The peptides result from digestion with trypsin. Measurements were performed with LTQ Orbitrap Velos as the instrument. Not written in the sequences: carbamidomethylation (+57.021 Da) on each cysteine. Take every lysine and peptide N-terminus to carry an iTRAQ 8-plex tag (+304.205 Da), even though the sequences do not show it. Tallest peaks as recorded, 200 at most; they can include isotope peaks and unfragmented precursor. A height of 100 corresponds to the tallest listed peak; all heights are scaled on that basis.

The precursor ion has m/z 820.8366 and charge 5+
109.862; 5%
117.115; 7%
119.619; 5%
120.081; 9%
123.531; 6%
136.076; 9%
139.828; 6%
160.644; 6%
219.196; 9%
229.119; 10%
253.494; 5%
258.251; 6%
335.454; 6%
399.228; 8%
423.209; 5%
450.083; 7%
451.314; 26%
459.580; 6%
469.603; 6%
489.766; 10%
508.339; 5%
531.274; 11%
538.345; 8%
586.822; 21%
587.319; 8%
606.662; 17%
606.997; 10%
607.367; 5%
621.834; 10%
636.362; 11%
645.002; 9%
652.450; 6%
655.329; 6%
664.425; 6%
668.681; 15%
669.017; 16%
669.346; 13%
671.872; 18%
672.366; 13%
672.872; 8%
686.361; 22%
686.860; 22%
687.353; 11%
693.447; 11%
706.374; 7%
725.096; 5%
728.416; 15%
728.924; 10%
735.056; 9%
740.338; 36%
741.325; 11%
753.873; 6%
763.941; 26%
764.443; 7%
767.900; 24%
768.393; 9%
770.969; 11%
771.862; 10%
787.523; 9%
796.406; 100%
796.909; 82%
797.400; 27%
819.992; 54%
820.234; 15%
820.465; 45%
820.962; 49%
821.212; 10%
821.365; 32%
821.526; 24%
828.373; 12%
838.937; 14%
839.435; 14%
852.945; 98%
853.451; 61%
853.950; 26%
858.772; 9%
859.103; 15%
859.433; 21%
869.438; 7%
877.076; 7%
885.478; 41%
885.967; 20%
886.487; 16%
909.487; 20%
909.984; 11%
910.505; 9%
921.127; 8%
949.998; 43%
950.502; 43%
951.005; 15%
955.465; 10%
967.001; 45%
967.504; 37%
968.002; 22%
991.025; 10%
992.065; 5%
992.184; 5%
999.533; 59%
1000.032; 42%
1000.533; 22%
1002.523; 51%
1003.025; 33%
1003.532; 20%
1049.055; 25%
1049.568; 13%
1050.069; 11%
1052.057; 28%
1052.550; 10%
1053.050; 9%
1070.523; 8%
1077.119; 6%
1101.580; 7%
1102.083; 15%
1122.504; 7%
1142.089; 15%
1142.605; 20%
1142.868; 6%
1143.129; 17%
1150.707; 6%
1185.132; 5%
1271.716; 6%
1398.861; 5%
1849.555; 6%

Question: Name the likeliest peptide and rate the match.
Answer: YLQPHEAVEYGLIDAVVENEALAVKPSFM(+15.99)SR [99%]

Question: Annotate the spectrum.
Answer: 117.115 reporter, 136.076 imm. Y, 229.119 int(VE), 586.822 y(7) 2+, 587.319 y(7) 2+ isotope, 621.834 b(8) 2+, 636.362 y(8) 2+, 671.872 y(9) 2+, 686.361 b(9) 2+, 686.860 b(9) 2+ isotope, 728.416 y(10) 2+, 728.924 y(10) 2+ isotope, 740.338 y(6), 763.941 y(11) 2+, 764.443 y(11) 2+ isotope, 767.900 b(10) 2+, 796.406 b(11) 2+, 796.909 b(11) 2+ isotope, 852.945 b(12) 2+, 853.451 b(12) 2+ isotope, 853.950 b(12) 2+ 2nd isotope, 885.478 y(13) 2+, 909.487 b(13) 2+, 909.984 b(13) 2+ isotope, 949.998 y(14) 2+, 950.502 y(14) 2+ isotope, 951.005 y(14) 2+ 2nd isotope, 967.001 b(14) 2+, 967.504 b(14) 2+ isotope, 968.002 b(14) 2+ 2nd isotope, 991.025 y(15)-NH3 2+, 999.533 y(15) 2+, 1000.032 y(15) 2+ isotope, 1000.533 y(15) 2+ 2nd isotope, 1002.523 b(15) 2+, 1003.025 b(15) 2+ isotope, 1003.532 b(15) 2+ 2nd isotope, 1049.055 y(16) 2+, 1052.057 b(16) 2+, 1052.550 b(16) 2+ isotope, 1053.050 b(16) 2+ 2nd isotope, 1101.580 b(17) 2+, 1102.083 b(17) 2+ isotope, 1142.089 y(18) 2+, 1271.716 y(8)

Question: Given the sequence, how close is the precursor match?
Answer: The calculated value is m/z 820.8383, and the resulting error is -2.0 ppm.

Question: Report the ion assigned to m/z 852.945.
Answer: The peak at m/z 852.945 is assigned to b(12) 2+, which represents the first 12 residues (YLQPHEAVEYGL), charge 2+.

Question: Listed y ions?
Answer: y6, y7, y8, y9, y10, y11, y13, y14, y15, y16 and y18.

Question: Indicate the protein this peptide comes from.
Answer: ATP-dependent Clp protease proteolytic subunit (PTTT1_LOCUS45528, A0A8J9TC99), residues 168 to 198.